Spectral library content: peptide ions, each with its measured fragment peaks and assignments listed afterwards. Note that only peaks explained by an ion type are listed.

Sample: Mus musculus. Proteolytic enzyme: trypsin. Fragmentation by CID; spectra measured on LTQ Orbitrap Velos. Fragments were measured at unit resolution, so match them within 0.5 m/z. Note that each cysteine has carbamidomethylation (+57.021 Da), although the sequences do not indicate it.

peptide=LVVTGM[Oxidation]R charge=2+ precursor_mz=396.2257
185.10	258 (a2)
213.18	330 (b2)
290.26	104 (y5++)
312.29	98 (b3)
322.02	693 (y2)
379.04	428 (y3)
379.98	110 (y3 isotope)
387.05	497 (p-H2O++)
413.27	101 (b4)
480.21	229 (y4)
579.22	1000 (y5)
580.26	248 (y5 isotope)
Probability correct: 98%